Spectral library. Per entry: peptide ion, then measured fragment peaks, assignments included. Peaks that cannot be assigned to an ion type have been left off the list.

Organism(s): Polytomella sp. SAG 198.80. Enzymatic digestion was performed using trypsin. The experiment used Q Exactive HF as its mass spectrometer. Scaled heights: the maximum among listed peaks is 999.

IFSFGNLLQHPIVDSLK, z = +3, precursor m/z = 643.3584
110.071, 12 "imm. H"
120.081, 183 "imm. F"
129.102, 33 "y(1)-H2O"
130.086, 13 "y(1)-NH3"
147.112, 32 "y(1)"
172.071, 37 "int GN"
183.149, 14 "int PI-CO"
201.123, 13 "int SL"
207.112, 90 "int FS-CO"
211.143, 14 "int PI"
233.164, 235 "a(2)"
235.106, 50 "int FS"
242.150, 14 "int LQ"
260.196, 19 "y(2)"
261.159, 88 "b(2)"
274.118, 11 "int SFG-H2O"
285.155, 44 "int GNL"
292.130, 14 "int SFG"
310.211, 14 "int PIV"
319.140, 25 "int FGN"
330.183, 21 "b(3)-H2O"
341.216, 18 "int NLL"
347.228, 86 "y(3)"
348.190, 14 "b(3)"
379.208, 24 "int LQH"
406.171, 46 "int SFGN"
425.239, 29 "int PIVD"
454.763, 16 "y(8)^2"
462.255, 71 "y(4)"
509.784, 24 "y(9)-H2O^2"
561.323, 125 "y(5)"
575.335, 29 "y(10)^2"
717.400, 132 "y(13)^2"
771.459, 999 "y(7)"
834.454, 294 "y(15)^2"
890.500, 321 "y(8)-H2O"
908.516, 667 "y(8)"
1019.548, 435 "y(9)-NH3"
1149.658, 519 "y(10)"
Estimated probability: 0.99

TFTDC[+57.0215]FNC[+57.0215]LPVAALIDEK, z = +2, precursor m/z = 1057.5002
221.128, 59 "a(2)"
249.123, 44 "b(2)"
258.144, 21 "y(2)-H2O"
268.165, 27 "int PVA"
276.064, 11 "int DC[+57.0215]"
276.155, 34 "y(2)"
339.203, 55 "int PVAA"
350.172, 12 "b(3)"
377.112, 25 "int TDC[+57.0215]"
388.164, 17 "int NC[+57.0215]L"
391.184, 71 "y(3)"
422.148, 41 "int C[+57.0215]FN"
447.188, 16 "b(4)-H2O"
452.288, 114 "int PVAAL"
465.198, 20 "b(4)"
504.265, 102 "y(4)"
537.174, 22 "int DC[+57.0215]FN"
565.367, 47 "int PVAALI"
617.348, 126 "y(5)"
688.388, 166 "y(6)"
754.282, 27 "b(6)-H2O"
759.421, 188 "y(7)"
772.285, 23 "b(6)"
955.545, 999 "y(9)"
1068.628, 245 "y(10)"
1228.647, 174 "y(11)"
1342.690, 241 "y(12)"
Estimated probability: 0.99